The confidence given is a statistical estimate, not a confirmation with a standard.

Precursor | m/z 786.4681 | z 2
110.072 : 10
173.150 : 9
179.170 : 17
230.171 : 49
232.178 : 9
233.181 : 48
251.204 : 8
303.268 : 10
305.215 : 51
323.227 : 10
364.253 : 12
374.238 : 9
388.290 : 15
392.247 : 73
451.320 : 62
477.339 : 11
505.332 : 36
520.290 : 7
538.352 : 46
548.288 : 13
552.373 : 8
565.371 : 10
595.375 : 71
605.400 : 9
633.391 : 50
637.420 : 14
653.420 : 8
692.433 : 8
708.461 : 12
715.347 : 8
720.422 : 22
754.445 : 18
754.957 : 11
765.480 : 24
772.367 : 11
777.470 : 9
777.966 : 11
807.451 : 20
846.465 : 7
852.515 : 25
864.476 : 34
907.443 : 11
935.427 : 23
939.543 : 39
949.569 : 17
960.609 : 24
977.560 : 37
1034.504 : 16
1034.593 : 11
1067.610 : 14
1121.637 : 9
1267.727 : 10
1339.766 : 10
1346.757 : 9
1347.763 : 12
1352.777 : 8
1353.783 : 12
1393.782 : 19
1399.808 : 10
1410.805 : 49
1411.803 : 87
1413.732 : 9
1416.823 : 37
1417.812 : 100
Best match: [TMTpro]-SLQSSGIGSK[TMTpro]
Probability correct: 0.99
Next best: none close
Mods: a TMTpro tag on the N-terminus and a TMTpro tag on K10
Formula: C55[13C]14H120N14[15N]4O22
Cleavages seen: 9 of 9
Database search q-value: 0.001
From protein: Stalled ribosome sensor GCN1 (GCN1, Q92616)
Protein's organism: Homo sapiens
Measured neutral mass: 1570.922 Da
Stretches of unproven order: none
Annotation:
ion	m/z
y(1)	451.32
y(2)	538.35
y(3)	595.38
y(4)	708.46
y(5)	765.48
y(6)	852.52
y(7)	939.54
y(8)	1067.61
b(1)	392.25
b(2)	505.33
b(3)	633.39
b(4)	720.42
b(5)	807.45
b(6)	864.48
b(7)	977.56
y(5)-H2O^2	374.24
b(6)-H2O	846.47
a(1)	364.25
a(2)	477.34
a(3)	605.40
a(7)	949.57
parent-H2O^2	777.47
whole tag	305.22
parent-H2O^2 M+1	777.97

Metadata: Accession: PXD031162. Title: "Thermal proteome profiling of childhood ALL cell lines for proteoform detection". Material from Homo sapiens was analysed. Experimental condition: material: cells; health: childhood B cell precursor acute lymphoblastic leukemia; extract: soluble protein after heat treatment; fraction: 56. Protease for the digest: trypsin. Mass spectrometer: Q Exactive HF. Fragmentation method: HCD.